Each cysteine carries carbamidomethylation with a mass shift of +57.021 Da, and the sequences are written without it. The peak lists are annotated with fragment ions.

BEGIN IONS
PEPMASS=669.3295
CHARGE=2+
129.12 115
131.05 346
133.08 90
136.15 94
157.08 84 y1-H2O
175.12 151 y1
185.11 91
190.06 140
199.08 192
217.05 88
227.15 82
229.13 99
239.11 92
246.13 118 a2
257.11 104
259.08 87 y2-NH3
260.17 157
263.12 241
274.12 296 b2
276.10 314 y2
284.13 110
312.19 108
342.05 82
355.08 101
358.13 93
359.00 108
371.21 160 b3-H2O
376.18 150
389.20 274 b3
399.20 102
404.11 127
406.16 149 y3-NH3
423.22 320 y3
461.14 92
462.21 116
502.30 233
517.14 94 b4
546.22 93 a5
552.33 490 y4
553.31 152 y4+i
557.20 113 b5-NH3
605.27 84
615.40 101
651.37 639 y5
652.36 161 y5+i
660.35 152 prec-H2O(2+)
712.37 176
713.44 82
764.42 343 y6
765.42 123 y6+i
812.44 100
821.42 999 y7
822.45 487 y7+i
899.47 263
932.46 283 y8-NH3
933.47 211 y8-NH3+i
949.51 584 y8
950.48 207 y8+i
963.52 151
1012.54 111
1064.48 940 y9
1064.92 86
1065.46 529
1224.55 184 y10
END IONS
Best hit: LCDQGLVEFTR, 0.99
Mods: only the fixed ones
Elemental formula: C57H92N16O19S
Calculated mass: 1336.6445 Da
Matched intensity: 62%
Taxon: Trichodesmium erythraeum

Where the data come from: The material is from Trichodesmium erythraeum IMS101. Sample conditions: strain: IMS101. Proteins were subjected to digestion with trypsin. Acquisition instrument: Orbitrap Fusion. Fragments were measured at unit resolution, so match them within 0.5 m/z.